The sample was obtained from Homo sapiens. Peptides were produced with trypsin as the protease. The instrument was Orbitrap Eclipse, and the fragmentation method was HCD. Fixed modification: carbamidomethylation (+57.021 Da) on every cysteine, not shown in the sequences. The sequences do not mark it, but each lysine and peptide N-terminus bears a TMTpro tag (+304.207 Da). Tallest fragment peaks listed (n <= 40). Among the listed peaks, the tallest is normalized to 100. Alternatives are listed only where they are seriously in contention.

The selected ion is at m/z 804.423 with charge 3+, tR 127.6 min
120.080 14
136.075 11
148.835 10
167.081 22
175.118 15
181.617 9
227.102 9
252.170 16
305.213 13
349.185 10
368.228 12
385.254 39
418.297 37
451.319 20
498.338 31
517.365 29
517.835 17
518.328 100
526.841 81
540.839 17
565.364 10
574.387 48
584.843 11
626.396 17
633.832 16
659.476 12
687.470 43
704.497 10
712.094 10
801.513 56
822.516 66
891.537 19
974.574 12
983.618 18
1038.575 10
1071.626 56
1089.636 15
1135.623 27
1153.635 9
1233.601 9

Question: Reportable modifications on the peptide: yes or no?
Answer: Yes, the peptide has phosphorylation on S7, oxidation on M10 and phosphorylation on S11.

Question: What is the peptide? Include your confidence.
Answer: {"LVGLNLS(ph)PPM(ox)S(ph)PVQLPLR": 0.99}

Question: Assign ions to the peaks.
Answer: 175.118 -> y1, 305.213 -> tag ion, 368.228 -> y3-NH3, 385.254 -> y3, 418.297 -> b1, 498.338 -> y4, 517.365 -> b2, 574.387 -> b3, 626.396 -> y5, 659.476 -> a4, 687.470 -> b4, 801.513 -> b5, 822.516 -> y7, 891.537 -> y8-H3PO4, 983.618 -> b7-H3PO4, 1038.575 -> y9-H3PO4, 1135.623 -> y10-H3PO4, 1233.601 -> y10

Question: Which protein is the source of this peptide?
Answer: Spindle and centriole-associated protein 1 (SPICE1, Q8N0Z3), residues 754 to 771.

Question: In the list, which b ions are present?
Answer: b1, b2, b3, b4 and b5.

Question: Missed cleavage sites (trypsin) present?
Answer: No missed cleavages.

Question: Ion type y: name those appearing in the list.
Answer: y1, y3, y4, y5, y7 and y10.